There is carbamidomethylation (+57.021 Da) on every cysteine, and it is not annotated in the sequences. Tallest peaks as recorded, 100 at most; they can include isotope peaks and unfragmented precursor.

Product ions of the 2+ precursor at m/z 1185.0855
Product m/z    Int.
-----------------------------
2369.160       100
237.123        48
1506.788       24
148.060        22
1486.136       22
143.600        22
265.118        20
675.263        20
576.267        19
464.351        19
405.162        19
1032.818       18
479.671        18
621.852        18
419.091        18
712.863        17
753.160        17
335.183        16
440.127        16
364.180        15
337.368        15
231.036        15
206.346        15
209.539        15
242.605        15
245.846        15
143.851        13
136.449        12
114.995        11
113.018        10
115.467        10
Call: TYLSEGPYYVK[+8.0142]PVSTTAVEGAE 60%
Fragment assignments: y1+ 148.060; a2+ 237.123; b2+ 265.118; y4+ 405.162; b5-H2O+ 576.267; prec+ 2369.160

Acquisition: Species: Homo sapiens. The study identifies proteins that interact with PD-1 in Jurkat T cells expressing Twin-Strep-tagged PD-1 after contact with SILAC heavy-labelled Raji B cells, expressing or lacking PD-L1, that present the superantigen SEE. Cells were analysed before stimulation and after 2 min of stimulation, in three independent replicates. Sample details: strain: Jurkat T cells with heavy-labelled Raji B cells; material: PD-1-OST affinity-purified complexes from cell lysate; extract: Strep-Tactin affinity purification. The digestion used trypsin. The instrument used was Orbitrap Fusion Lumos. Fragment m/z values are singly charged equivalents where a charge could be assigned, and as recorded otherwise.